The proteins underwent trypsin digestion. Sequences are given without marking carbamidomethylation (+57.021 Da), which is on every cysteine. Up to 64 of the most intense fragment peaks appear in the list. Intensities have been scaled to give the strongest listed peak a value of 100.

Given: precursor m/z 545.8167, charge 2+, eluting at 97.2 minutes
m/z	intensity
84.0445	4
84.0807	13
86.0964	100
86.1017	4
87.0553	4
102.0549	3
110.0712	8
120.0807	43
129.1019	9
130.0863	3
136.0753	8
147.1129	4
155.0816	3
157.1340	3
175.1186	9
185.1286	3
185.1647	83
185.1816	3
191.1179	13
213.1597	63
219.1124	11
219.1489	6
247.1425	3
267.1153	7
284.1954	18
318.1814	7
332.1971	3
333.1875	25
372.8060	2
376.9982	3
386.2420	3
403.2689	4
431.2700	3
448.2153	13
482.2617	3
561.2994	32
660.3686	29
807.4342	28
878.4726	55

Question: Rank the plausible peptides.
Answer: VLAFVLDASR (99%)

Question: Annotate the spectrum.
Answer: 86.0964: immonium L/I, 120.0807: immonium F, 157.1340: int(LA-CO), 175.1186: y1, 185.1286: int(LA), 185.1647: a2, 191.1179: int(AF-CO), 213.1597: b2, 219.1124: int(AF), 219.1489: int(FV-CO), 247.1425: int(FV), 284.1954: b3, 318.1814: int(AFV), 332.1971: int(LAF), 333.1875: y3, 403.2689: a4, 431.2700: b4, 448.2153: y4, 561.2994: y5, 660.3686: y6, 807.4342: y7, 878.4726: y8

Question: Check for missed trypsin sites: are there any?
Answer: Count: 0.